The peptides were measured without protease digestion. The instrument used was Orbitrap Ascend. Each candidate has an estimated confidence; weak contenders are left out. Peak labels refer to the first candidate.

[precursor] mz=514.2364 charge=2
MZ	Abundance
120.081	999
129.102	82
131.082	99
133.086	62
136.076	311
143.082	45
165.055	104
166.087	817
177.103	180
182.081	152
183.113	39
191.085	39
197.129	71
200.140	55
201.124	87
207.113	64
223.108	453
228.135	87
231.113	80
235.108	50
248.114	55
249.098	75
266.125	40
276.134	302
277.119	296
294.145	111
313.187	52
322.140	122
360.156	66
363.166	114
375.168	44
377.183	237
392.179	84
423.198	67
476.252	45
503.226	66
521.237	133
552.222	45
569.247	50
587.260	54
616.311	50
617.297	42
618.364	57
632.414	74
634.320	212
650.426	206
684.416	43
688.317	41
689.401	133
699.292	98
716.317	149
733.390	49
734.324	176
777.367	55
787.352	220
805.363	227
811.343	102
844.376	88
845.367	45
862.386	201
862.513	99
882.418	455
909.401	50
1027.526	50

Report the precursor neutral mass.
(m/z − 1.00728) × 2 = 1026.458 Da.

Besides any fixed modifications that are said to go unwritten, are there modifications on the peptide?
No modifications to list.

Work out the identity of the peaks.
166.087 = y1+ | 223.108 = y2+ | 294.145 = y3+ | 266.125 = b2+ | 587.260 = b5+ | 734.324 = b6+ | 805.363 = b7+ | 862.386 = b8+ | 276.134 = y3-H2O+ | 248.114 = b2-H2O+ | 249.098 = b2-NH3+ | 569.247 = b5-H2O+ | 716.317 = b6-H2O+ | 787.352 = b7-H2O+ | 844.376 = b8-H2O+ | 777.367 = a7+ | 207.113 = internal SF-CO | 235.108 = internal SF | 322.140 = internal SFS | 363.166 = internal SFAG | 120.081 = imm. F

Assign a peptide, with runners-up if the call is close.
QHSFSFAGF, 0.99

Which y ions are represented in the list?
y1, y2 and y3.

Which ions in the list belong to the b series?
b2, b5, b6, b7 and b8.

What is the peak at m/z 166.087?
You are looking at y1+ at m/z 166.087, which corresponds to the last residue (F), charge 1+.